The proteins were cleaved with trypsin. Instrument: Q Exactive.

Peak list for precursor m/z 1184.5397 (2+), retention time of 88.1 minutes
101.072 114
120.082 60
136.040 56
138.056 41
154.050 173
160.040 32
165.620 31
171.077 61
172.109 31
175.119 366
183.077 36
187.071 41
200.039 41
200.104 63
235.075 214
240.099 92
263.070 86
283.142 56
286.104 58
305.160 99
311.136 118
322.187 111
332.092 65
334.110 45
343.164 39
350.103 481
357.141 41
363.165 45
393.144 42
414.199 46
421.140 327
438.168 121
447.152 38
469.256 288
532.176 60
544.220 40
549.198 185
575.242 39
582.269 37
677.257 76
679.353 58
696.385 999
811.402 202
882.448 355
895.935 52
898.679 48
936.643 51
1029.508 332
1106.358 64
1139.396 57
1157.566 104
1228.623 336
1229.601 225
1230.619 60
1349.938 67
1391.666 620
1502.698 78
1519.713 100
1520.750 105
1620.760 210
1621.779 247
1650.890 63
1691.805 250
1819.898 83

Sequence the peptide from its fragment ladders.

The precursor at m/z 1184.5397, charge 2+, has a neutral mass of 2367.065 Da.

y series, read from the C-terminus, starting from water plus a proton (19.018):
y1 175.119: +156.101 = R
y2 322.187: +147.068 = F
y3 469.256: +147.069 = F
y5 696.385: +227.129 = possibly A + R, or L/I + N, or Q + V (order not shown)
y6 811.402: +115.017 = D
y7 882.448: +71.046 = A
y8 1029.508: +147.060 = F
y9 1157.566: +128.058 = Q
y10 1228.623: +71.057 = A
y? 1819.898: +591.275 = a stretch of undetermined residues
Step from the last y ion to MH+: 548.17 = a stretch of undetermined residues

b series, N-terminal residue first, counted from a proton (1.007):
b2 235.075: +234.068 = possibly M(+15.99) + S (order not shown)
b3 350.103: +115.028 = D
b4 421.140: +71.037 = A
b5 549.198: +128.058 = Q
b6 677.257: +128.059 = Q

From b 677.257, y 1228.623 and the neutral mass: 463.20 = a stretch of undetermined residues

That gives [gap 234.068]DAQQ[gap 463.20]AQFAD[gap 227.129]FFR; these steps do not settle the rest.

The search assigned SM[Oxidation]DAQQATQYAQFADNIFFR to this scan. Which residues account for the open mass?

SM[Oxidation] weighs 234.067, for the gap of 234.068.
ATQY weighs 463.207, for the gap of 463.20.
NI weighs 227.127, for the gap of 227.129.
Calculated mass 2367.059 Da; observed 2367.065 Da.

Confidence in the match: near certain
Identified fragments: 696.385 -> y5, 1391.666 -> y11, 350.103 -> b3, 175.119 -> y1, 882.448 -> y7, 1228.623 -> y10, 1029.508 -> y8, 421.140 -> b4, 469.256 -> y3, 1691.805 -> y14, 235.075 -> b2, 1620.760 -> y13, 811.402 -> y6, 549.198 -> b5, 101.072 -> imm(Q), 322.187 -> y2, 1157.566 -> y9, 305.160 -> y2-NH3, 263.070 -> internal-M[Oxidation]D, 1819.898 -> y15, 1502.698 -> y12-NH3, 677.257 -> b6, 332.092 -> b3-H2O, 200.104 -> internal-AQ, 171.077 -> b2-CH4SO, 532.176 -> b5-NH3, 120.082 -> imm(F), 679.353 -> y5-NH3, 286.104 -> b3-CH4SO, 414.199 -> internal-ADNI, 363.165 -> internal-QYA, 393.144 -> a4, 357.141 -> b4-CH4SO, 187.071 -> internal-DA, 343.164 -> internal-DNI, 172.109 -> internal-AQ-CO